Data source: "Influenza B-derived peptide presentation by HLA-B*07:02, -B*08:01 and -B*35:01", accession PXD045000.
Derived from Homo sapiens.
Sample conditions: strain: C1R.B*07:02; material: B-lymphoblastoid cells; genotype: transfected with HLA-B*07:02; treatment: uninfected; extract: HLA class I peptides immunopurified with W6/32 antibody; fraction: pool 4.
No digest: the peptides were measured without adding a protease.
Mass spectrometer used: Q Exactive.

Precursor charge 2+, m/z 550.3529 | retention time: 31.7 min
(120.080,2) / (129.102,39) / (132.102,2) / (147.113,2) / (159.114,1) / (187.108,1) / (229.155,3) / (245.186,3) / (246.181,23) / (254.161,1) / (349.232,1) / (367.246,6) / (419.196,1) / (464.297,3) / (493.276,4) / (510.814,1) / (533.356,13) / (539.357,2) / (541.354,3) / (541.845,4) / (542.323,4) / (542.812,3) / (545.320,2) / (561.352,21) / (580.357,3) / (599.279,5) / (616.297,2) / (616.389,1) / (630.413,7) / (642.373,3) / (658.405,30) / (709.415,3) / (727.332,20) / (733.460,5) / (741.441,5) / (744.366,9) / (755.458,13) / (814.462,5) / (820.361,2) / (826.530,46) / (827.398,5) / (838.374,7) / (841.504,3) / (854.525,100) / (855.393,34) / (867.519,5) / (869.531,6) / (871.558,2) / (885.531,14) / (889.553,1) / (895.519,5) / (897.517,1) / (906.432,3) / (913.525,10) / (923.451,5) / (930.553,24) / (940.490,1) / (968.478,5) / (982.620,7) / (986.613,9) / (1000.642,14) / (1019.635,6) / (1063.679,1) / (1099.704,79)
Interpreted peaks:
y2-NH3+ 229.16
y2+ 246.18
b3-H2O+ 349.23
b3+ 367.25
b4+ 464.30
a5+ 533.36
y5+ 539.36
p-H2O++ 541.35
p-NH3++ 541.85
int(PRPPP) 545.32
b5+ 561.35
a6+ 630.41
int(PRPPPP) 642.37
b6+ 658.41
y7+ 733.46
b7+ 755.46
a8+ 826.53
b8+ 854.53
y8+ 889.55
b9+ 982.62
y9+ 986.61
p+ 1099.70
Shortlist: {"LPRPPPPVKV": 0.99}
PTMs: none | Chemical formula: C53H90N14O11 | Mass error: -0.1 ppm | Share of listed intensity explained: 58% | Bonds covered: 9 of 9 | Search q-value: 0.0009 | Protein match: Xaa-Arg dipeptidase (PM20D2, Q8IYS1) | Protein positions: 147-156 | Measured neutral mass: 1098.691 Da